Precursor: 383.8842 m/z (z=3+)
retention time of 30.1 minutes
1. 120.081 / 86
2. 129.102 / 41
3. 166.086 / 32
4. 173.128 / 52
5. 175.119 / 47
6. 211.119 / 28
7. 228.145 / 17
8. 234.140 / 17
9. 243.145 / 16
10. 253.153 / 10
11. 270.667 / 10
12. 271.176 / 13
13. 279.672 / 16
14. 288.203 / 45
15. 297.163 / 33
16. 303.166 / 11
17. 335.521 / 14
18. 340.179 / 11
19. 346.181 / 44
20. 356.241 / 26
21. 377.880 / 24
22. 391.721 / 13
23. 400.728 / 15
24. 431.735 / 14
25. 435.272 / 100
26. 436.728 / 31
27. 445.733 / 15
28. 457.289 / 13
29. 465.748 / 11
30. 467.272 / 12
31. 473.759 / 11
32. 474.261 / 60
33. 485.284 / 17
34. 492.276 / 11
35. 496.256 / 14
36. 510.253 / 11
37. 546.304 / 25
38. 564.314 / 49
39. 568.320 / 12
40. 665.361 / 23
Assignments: 120.081 imm F, 175.119 y1, 211.119 b2-NH3, 228.145 b2, 234.140 b4-H2O 2+, 243.145 b4 2+, 271.176 y2-NH3, 288.203 y2, 356.241 b3, 377.880 precursor-H2O 3+, 435.272 y3, 457.289 a4, 467.272 b4-H2O, 485.284 b4, 546.304 y4-H2O, 564.314 y4, 568.320 b5-H2O, 665.361 y5
Call: ARKETEFLR - firm
Elemental formula: C50H84N16O15 | Calculated monoisotopic mass: 1148.6302 Da | Mass error: +0.5 ppm | Share of listed intensity explained: 54% | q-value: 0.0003 | Measured neutral mass: 1148.631 Da | Order not fixed by the main ion series: A1-R2

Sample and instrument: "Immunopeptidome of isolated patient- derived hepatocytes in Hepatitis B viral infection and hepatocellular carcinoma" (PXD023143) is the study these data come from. Sample from Homo sapiens. Sample conditions: extract: HLA-I bound peptides (immunoprecipitation). Data were acquired on peptides that had not been treated with a protease. Peptides were fragmented with HCD and the spectra were recorded on Orbitrap Fusion Lumos.